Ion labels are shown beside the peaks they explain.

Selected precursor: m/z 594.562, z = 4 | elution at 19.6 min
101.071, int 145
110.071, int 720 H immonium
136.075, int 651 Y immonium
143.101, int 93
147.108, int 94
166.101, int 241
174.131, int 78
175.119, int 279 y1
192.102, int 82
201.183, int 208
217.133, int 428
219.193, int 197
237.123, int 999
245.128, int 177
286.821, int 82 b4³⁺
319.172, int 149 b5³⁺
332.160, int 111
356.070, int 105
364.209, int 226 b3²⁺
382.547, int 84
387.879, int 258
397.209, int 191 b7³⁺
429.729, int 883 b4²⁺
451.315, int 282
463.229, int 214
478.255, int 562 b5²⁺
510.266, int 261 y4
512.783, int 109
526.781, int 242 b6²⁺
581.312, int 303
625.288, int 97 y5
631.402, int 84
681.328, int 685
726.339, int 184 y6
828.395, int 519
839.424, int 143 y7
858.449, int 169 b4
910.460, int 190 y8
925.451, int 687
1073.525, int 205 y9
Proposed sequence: [+304.2054]-RHEMPPHIYAITDTAYR
Posterior probability: 0.99
Modified residues: an iTRAQ 8-plex tag on the N-terminus
Theoretical neutral mass: 2374.2159 Da
Share of listed intensity explained: 46%
Measured neutral mass: 2374.219 Da
Residues the ladder does not order: R1-E3, T14-Y16

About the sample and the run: Protease used: trypsin. These spectra were measured on Q Exactive.